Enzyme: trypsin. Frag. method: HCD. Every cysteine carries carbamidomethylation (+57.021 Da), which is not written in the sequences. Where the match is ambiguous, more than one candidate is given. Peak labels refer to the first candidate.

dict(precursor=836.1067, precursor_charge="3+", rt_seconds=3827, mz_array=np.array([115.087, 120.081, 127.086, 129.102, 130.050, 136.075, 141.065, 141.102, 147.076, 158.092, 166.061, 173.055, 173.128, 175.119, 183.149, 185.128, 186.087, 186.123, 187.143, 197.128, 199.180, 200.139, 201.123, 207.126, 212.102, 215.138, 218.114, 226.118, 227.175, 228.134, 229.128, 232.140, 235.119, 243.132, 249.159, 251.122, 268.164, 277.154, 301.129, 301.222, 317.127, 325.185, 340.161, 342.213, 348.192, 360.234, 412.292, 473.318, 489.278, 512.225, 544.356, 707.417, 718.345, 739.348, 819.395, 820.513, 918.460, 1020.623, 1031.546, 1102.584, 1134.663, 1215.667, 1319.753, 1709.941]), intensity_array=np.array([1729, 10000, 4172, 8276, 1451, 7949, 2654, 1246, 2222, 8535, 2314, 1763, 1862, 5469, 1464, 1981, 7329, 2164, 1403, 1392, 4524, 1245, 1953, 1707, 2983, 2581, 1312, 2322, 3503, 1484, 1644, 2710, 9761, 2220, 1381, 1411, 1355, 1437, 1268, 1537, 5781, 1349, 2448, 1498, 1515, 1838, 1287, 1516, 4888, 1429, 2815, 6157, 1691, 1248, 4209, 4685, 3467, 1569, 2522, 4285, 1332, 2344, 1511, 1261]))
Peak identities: 120.081 imm(F), 158.092 a2, 136.075 imm(Y), 186.087 b2, 707.417 y6, 317.127 b3, 175.119 y1, 544.356 y5, 232.140 y2, 360.234 y3, 1020.623 y9, 473.318 y4, 348.192 internal-IYA, 1319.753 y12, 512.225 internal-PHYN, 1134.663 y10, 1709.941 y15, 739.348 internal-PHYNLN
Top hit: NAMFVPHYNLNANSIIYALKGR [possible, 50%]; else NAMFVPHYNLNANSILYALKGR [possible, 50%]
Observed mass: 2505.298 Da